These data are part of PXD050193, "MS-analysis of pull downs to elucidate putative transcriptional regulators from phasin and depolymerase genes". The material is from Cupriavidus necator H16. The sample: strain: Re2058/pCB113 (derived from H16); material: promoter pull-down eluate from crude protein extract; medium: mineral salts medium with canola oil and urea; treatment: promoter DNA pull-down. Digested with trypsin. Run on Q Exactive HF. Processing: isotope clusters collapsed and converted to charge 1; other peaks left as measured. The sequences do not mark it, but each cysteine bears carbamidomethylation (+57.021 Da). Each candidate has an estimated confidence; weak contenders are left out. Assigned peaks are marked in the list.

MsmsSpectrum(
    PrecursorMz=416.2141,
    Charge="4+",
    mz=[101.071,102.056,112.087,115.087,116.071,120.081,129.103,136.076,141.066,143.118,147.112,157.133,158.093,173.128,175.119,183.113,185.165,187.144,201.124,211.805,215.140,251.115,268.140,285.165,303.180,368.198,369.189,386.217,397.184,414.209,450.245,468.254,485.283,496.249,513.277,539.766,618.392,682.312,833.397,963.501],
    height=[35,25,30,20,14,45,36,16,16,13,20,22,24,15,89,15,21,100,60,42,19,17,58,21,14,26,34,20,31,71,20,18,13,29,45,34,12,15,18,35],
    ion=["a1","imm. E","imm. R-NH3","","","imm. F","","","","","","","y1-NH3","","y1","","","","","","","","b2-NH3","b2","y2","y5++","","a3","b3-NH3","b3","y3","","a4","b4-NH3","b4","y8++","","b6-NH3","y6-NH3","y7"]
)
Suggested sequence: QREVADLDREFQR - 0.99
Molecular formula: C69H112N24O24
Precursor mass error: -0.5 ppm
Matched intensity: 58%
Cleavages seen: 9 of 12
Precursor neutral mass: 1660.827 Da